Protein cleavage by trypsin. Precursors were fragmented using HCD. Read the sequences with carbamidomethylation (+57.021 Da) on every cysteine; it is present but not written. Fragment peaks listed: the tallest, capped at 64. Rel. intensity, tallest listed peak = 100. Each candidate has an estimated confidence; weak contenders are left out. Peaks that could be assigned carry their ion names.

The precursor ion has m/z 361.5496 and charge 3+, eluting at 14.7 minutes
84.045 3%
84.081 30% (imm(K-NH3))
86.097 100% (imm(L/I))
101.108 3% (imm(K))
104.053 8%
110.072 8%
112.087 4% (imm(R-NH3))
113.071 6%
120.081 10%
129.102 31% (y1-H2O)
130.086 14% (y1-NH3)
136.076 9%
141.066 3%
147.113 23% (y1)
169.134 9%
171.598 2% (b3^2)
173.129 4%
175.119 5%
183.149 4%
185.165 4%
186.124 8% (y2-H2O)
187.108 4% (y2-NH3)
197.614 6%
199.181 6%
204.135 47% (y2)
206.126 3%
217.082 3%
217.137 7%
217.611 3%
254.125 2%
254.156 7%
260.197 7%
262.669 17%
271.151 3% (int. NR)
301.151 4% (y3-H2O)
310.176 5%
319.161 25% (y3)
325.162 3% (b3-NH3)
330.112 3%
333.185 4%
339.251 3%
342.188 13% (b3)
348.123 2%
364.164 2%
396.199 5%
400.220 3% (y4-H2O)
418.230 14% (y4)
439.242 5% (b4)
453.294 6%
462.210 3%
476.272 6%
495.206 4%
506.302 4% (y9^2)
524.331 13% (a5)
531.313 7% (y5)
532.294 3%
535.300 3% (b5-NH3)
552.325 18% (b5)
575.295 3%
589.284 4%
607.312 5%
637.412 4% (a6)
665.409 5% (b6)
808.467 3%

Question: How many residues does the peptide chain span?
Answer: 10 residues long.

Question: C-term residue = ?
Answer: That is lysine (K).

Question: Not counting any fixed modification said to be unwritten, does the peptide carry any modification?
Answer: No, there is none to report.

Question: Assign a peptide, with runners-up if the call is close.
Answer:
- ANRPILVDGK, 99%

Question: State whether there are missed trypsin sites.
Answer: No.

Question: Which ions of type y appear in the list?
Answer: y1, y2, y3, y4, y5 and y9.

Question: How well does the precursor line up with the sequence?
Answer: +2.4 ppm, based on a calculated m/z of 361.5487.

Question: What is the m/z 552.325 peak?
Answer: m/z 552.325: b5, the first 5 residues (ANRPI), charge 1+.